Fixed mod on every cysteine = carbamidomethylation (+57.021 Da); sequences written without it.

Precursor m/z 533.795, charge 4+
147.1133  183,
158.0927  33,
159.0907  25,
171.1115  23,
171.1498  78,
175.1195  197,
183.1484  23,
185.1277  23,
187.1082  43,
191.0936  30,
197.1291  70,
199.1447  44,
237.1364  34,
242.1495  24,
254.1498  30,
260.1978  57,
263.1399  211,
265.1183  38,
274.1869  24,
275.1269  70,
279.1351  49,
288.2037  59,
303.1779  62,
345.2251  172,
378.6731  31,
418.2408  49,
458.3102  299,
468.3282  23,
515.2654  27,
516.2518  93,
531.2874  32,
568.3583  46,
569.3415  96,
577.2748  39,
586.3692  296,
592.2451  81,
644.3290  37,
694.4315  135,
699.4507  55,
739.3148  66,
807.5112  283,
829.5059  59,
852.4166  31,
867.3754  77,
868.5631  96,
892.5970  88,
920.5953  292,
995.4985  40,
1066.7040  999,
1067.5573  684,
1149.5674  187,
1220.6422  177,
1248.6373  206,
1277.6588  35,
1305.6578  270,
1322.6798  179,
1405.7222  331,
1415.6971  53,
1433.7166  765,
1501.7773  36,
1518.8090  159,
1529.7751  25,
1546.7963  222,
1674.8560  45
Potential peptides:
#1 ETERPRPEPGVGQIQIAVR 99%
Monoisotopic mass: 2131.1498 Da | Explained intensity: 45% | Taxon: Streptomyces rimosus | Order not shown by the fragments: E1-E8, P9-G10
Peak identities:
158.0927: y1-NH3
175.1195: y1
254.1498: internal-PGV
274.1869: y2
345.2251: y3
458.3102: y4
569.3415: y11^2+
586.3692: y5
644.3290: b12-H2O^2+
699.4507: y6
995.4985: b8
1149.5674: b10
1220.6422: a11
1248.6373: b11
1277.6588: a12
1305.6578: b12
1405.7222: a13
1415.6971: b13-H2O
1433.7166: b13
1518.8090: a14
1529.7751: b14-NH3
1546.7963: b14
1674.8560: b15

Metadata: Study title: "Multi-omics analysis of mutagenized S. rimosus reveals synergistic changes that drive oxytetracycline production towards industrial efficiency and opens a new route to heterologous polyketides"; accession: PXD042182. Material from Streptomyces rimosus subsp. rimosus was analysed. Recorded for this sample: material: cells. Protease used: trypsin. Recorded on Q Exactive HF. Note that fragments of known charge are reported as if singly charged.